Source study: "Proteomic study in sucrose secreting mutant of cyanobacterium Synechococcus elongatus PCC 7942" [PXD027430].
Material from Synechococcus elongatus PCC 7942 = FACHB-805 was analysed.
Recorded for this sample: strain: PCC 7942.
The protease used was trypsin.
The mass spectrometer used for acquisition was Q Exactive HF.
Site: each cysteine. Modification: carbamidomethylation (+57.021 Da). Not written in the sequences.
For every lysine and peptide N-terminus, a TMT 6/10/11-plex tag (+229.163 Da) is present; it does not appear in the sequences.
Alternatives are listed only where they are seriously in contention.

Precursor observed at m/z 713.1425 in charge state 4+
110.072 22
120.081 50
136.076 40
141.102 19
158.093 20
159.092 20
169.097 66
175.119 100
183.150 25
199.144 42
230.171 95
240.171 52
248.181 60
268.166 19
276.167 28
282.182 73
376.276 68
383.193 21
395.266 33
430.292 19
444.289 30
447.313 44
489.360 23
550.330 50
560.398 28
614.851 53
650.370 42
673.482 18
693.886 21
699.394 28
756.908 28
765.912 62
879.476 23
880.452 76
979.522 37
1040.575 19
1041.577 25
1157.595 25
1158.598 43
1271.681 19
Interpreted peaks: 120.081 [imm(F)], 158.093 [y1-NH3], 175.119 [y1], 230.171 [tag ion], 276.167 [y2], 444.289 [b4++], 550.330 [b6++], 614.851 [b7++], 650.370 [b8++], 693.886 [b9++], 756.908 [b11-H2O++], 765.912 [b11++], 879.476 [b13++], 880.452 [y7], 979.522 [y8]
Candidates:
- KSNVPDEASSGLNLVSFLQETR (secure, 99%)
PTMs: only the fixed ones
Molecular formula: C118[13C]8H207N31[15N]2O41
Precursor error: +2.5 ppm
Matched intensity: 46%
Bond coverage: 11 of 21
From protein: Protein translocase subunit SecE (secE, Q31QK1)
Precursor neutral mass: 2848.541 Da